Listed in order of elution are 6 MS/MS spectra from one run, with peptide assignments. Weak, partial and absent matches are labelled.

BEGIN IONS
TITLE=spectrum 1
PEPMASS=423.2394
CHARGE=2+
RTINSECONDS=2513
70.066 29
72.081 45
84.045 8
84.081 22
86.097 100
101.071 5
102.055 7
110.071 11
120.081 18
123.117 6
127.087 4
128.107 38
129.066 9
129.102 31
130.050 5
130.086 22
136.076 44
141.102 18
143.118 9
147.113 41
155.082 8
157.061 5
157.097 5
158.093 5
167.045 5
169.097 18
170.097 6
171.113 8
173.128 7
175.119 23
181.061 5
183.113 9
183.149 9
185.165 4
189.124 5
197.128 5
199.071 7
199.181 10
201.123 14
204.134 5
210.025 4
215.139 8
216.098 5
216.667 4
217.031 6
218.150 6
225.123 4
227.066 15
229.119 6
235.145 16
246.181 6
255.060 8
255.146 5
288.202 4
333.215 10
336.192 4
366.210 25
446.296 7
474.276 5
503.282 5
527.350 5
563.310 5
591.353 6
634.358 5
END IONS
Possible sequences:
1. [+42.0106]-NSGVISVK [leaning, 80%]
Marked peaks: 72.08 immonium V; 84.08 immonium K-NH3; 86.10 immonium L/I; 129.07 a1; 129.10 y1-H2O; 130.09 y1-NH3; 147.11 y1; 157.06 b1; 215.14 y4-NH3++; 216.10 a2; 227.07 b2-NH3; 246.18 y2; 333.22 y3; 446.30 y4; 527.35 y5-H2O

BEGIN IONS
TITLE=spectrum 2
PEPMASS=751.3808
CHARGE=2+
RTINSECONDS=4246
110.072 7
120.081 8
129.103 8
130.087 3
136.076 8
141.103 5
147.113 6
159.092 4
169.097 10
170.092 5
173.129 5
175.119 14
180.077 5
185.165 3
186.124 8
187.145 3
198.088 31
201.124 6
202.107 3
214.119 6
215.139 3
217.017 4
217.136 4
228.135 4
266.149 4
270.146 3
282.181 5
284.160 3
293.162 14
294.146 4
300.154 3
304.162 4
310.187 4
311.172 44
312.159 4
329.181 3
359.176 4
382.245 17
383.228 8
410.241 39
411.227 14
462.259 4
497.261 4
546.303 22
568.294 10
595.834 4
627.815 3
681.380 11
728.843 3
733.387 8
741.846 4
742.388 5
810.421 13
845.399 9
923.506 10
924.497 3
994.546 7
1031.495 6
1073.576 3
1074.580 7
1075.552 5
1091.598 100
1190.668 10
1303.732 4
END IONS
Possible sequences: none found

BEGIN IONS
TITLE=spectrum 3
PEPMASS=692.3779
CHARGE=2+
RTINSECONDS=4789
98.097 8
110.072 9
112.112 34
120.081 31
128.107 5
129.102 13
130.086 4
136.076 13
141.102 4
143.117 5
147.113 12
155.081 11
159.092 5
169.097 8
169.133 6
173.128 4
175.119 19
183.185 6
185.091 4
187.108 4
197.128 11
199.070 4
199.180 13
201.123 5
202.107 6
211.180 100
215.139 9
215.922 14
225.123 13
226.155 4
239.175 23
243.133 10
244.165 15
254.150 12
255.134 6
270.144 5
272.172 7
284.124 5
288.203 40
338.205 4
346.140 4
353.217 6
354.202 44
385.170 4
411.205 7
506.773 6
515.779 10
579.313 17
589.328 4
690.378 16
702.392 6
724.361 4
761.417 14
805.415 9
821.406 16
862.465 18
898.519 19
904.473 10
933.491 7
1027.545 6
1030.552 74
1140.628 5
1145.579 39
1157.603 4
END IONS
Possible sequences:
1. [+26.0157]-VIDPATATSVDLR [leaning, 80%]
Marked peaks: 98.10 a1; 141.10 PA-CO internal; 169.10 PA internal; 175.12 y1; 187.11 SV internal; 211.18 a2; 239.18 b2; 270.14 PAT internal; 284.12 DPA internal; 288.20 y2; 354.20 b3; 385.17 DPAT internal; 506.77 y10-H2O++; 515.78 y10++; 589.33 y5; 690.38 y6; 761.42 y7; 862.47 y8; 933.49 y9; 1030.55 y10; 1145.58 y11

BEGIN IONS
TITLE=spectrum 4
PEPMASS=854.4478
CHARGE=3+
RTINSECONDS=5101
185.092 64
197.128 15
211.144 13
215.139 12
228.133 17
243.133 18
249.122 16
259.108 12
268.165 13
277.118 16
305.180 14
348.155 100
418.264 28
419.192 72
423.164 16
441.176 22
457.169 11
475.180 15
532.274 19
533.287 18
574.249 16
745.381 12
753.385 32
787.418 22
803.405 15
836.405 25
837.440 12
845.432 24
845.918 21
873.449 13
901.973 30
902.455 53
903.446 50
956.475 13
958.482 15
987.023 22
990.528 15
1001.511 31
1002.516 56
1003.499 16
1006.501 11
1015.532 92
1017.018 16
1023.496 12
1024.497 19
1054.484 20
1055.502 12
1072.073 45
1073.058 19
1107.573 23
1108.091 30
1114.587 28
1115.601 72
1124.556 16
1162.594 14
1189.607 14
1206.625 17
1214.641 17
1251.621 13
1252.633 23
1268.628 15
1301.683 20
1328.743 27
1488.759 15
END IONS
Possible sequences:
1. [+26.0157]-SAYALGGLGSGIC[+57.0215]PNKETLIDLGTK [leaning, 80%]
Marked peaks: 185.09 b2; 197.13 TL-H2O internal; 215.14 TL internal; 228.13 LGG internal; 305.18 y3; 348.16 b3; 418.26 y4; 419.19 b4; 532.27 b5; 533.29 y5; 873.45 y16++; 901.97 y17++; 903.45 b10; 958.48 b19++; 987.02 y19++; 1006.50 b20-NH3++; 1015.53 y20++; 1072.07 y21++; 1107.57 y22++; 1214.64 y11-NH3; 1328.74 y12; 1488.76 y13

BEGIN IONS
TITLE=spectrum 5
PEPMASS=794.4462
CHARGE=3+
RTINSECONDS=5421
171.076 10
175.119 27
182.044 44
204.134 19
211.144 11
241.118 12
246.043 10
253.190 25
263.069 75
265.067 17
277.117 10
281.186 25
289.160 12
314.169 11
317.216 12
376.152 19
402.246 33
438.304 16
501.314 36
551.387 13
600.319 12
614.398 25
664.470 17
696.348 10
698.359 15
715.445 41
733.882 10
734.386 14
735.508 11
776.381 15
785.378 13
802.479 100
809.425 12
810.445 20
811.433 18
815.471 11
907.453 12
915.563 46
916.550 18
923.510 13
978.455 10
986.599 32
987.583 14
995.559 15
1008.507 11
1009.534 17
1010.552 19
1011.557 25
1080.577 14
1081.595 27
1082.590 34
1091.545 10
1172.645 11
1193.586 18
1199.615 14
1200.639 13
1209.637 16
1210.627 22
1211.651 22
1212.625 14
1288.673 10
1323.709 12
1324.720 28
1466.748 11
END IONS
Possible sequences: no reliable match

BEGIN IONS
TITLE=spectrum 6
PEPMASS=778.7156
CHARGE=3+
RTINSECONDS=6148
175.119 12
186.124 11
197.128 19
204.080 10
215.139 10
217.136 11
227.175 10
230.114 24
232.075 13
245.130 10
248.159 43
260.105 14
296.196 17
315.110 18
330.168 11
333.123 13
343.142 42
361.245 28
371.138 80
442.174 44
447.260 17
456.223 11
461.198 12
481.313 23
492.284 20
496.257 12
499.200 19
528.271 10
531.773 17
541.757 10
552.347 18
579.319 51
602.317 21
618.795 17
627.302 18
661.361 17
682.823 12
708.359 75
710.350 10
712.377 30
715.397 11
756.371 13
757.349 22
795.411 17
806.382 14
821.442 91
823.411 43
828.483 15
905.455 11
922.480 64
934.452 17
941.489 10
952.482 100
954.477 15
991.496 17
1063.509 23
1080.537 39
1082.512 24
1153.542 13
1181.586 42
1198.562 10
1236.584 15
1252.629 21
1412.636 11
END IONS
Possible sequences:
1. C[+57.0215]N[-17.0265]LAGKPVVC[+57.0215]ATQMLESMITK [leaning, 75%]
Marked peaks: 186.12 GK internal; 197.13 PV internal; 204.08 C[+57.0215]A-CO internal; 215.14 IT internal; 217.14 ML-CO internal; 230.11 TQ internal; 232.08 C[+57.0215]A internal; 245.13 ML internal; 248.16 y2; 260.11 VC[+57.0215] internal; 296.20 PVV internal; 315.11 C[+57.0215]AT-H2O internal; 330.17 LES internal; 333.12 C[+57.0215]AT internal; 343.14 a3; 361.25 y3; 371.14 b3; 442.17 b4; 492.28 y4; 499.20 b5; 531.77 y9-H2O++; 541.76 b10++; 579.32 y5; 618.80 b12-H2O++; 682.82 b13-H2O++; 708.36 y6; 756.37 y13++; 757.35 b14++; 795.41 a8; 806.38 b8-NH3; 821.44 y7; 823.41 b8; 905.46 b9-NH3; 922.48 b9; 952.48 y8; 1063.51 y9-NH3; 1080.54 y9; 1082.51 b10; 1153.54 b11; 1181.59 y10; 1236.58 b12-H2O; 1252.63 y11; 1412.64 y12

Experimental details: Taxonomy: Mus musculus. Sample details: strain: C57BL/6; material: jejunum enterocytes. The protease here was trypsin. MS/MS fragmentation: HCD.